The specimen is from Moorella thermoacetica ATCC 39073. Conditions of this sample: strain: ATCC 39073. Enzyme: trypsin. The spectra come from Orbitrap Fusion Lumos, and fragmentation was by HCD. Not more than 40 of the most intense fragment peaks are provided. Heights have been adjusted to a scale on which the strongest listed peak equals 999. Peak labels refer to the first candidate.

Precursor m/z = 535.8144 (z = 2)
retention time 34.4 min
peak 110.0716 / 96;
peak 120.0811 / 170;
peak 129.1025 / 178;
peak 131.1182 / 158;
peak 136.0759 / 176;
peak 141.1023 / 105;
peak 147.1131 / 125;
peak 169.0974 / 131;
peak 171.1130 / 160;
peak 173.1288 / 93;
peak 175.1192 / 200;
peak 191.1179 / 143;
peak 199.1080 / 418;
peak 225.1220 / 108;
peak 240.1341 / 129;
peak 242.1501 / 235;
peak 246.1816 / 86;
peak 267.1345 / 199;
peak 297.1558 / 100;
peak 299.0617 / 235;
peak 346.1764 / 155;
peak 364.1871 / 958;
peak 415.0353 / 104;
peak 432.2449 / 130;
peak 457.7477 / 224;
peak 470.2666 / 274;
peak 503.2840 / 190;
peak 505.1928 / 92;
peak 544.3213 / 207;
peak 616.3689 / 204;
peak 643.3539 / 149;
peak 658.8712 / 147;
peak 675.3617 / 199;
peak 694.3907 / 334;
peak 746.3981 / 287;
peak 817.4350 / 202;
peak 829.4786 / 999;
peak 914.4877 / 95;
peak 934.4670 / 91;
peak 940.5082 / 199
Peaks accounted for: y1 +K 147.11, y2 +V 246.18, y4 +GE 432.24, y5 +A 503.28, y6 +L 616.37, y9 +GGV 829.48, b2 +IQ 242.15, y1-H2O 129.10, y10-NH3 940.51, y10-H2O 2+ 470.27, b2-NH3 225.12
Suggested sequence: IQGGVLAGEVK - confident, 99%
Elemental formula: C47H83N13O15
Mass error: +1.0 ppm
Bond coverage: 6 of 10
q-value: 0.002
Precursor neutral mass: 1069.614 Da
Residues whose order the peaks leave open: I1-Q2, G3-V5, G8-E9